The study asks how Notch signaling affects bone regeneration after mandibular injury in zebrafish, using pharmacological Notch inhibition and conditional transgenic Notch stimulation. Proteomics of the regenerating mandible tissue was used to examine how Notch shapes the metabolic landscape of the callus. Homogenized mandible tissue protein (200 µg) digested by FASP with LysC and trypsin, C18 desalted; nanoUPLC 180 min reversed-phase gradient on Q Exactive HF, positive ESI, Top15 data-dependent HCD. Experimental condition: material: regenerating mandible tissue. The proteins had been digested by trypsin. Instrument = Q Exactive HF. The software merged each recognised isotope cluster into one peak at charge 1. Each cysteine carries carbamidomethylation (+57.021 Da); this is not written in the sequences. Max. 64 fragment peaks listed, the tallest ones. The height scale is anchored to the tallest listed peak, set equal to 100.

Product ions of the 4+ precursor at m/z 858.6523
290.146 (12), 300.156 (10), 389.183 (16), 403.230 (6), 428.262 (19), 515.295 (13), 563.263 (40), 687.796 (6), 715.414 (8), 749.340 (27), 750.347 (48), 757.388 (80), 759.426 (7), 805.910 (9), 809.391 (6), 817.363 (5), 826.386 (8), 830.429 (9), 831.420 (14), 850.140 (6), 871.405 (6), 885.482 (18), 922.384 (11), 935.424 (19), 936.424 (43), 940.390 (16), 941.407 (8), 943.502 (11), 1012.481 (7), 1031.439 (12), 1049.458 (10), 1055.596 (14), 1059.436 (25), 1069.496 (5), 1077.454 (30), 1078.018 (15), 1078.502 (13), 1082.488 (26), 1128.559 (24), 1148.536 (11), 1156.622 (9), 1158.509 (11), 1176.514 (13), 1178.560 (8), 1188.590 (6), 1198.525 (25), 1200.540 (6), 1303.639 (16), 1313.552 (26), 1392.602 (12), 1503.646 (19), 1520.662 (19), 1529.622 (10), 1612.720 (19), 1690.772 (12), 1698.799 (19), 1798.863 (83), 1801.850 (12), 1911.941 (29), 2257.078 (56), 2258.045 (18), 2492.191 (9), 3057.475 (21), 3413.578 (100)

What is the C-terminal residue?
R, that is, arginine.

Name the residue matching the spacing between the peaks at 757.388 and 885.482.
Spacing 128.094 -> lysine (K), residue mass 128.095.

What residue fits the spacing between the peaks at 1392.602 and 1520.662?
Taking the difference yields 128.060, in agreement with glutamine (Q), residue mass 128.059.

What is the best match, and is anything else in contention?
EGSTHNWQHVTDQIGMFCFTGLKPEQVER
Match confidence: 99%

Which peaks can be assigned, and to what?
403.230: y3; 757.388: y6; 885.482: y7; 1055.596: y9; 1156.622: y10; 805.910: y13++; 1798.863: y15; 1911.941: y16; 1078.018: y18++; 1128.559: y19++; 2492.191: y21; 831.420: y21+++; 3057.475: y25; 940.390: b8; 1077.454: b9; 1176.514: b10; 1392.602: b12; 1520.662: b13; 817.363: b14++; 1690.772: b15; 1069.496: y18-NH3++; 922.384: b8-H2O; 1059.436: b9-H2O; 1158.509: b10-H2O; 687.796: b12-H2O++; 1503.646: b13-NH3; 1049.458: a9

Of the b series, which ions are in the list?
b8, b9, b10, b12, b13, b14 and b15.